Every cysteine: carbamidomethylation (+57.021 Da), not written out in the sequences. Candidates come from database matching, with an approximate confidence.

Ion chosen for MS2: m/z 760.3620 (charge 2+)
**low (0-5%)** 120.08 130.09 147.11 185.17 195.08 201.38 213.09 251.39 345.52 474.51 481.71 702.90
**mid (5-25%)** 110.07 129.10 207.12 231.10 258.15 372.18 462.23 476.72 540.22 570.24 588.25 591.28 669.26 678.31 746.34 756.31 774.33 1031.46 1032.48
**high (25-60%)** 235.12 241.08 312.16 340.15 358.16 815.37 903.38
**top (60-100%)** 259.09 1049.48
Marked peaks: y1 +K at 147.11 | y3 +WE at 462.23 | y4 +E at 591.28 | y5 +S at 678.31 | y6 +H at 815.37 | y7(2+) +H at 476.72 | y8 +P at 1049.48 | b2 +EE at 259.09 | b3 +V at 358.16 | y1-18 at 129.10 | y1-17 at 130.09 | y2-18 at 258.15 | b2-18 at 241.08 | b3-18 at 340.15 | a2 at 231.10 | internal-PH-28 at 207.12 | internal-PH at 235.12 | internal-PHH at 372.18 | internal-HSEW at 540.22 | internal-PHHSE at 588.25 | internal-PHHSEW at 774.33 | imm. H at 110.07
Rank 1: EEVIPHHSEWEK
How sure: 99%
PTMs: none
Calculated mass: 1518.7103 Da
Mass error: -0.6 ppm
Backbone bonds with an ion: 9 of 11
Species: Homo sapiens

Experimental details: Derived from Homo sapiens. How were the ions fragmented? By HCD.